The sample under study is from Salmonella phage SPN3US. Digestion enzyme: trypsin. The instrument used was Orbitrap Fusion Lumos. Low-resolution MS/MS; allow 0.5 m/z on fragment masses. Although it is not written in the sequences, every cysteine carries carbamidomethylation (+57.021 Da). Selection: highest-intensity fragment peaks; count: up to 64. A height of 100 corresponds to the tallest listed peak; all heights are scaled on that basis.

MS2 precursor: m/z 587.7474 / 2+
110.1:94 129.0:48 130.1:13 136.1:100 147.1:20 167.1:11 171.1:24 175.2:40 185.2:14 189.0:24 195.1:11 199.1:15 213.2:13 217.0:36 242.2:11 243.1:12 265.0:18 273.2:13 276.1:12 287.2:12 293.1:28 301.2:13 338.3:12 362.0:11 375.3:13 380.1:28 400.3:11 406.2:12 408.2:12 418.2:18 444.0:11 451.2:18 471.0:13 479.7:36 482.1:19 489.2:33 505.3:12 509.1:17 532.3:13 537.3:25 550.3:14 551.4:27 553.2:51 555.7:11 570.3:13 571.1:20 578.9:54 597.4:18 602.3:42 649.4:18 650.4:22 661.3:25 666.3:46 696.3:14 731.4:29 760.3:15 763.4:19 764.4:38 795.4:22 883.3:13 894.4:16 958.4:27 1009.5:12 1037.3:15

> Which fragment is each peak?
{"175.2": "y1", "482.1": "y3", "553.2": "y4", "666.3": "y5", "795.4": "y6", "958.4": "y7", "479.7": "y7^2", "537.3": "y8^2", "217.0": "b2", "380.1": "b3", "509.1": "b4", "199.1": "b2-H2O", "362.0": "b3-H2O", "189.0": "a2", "578.9": "parent-H2O^2", "136.1": "imm Y"}

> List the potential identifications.
TDYELACM[+15.9949]R
Posterior probability: 0.99
Also possible: none in contention

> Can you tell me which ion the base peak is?
The peak at m/z 136.1 is assigned to imm Y, which represents the immonium ion of tyrosine.

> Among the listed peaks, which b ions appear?
b2, b3 and b4.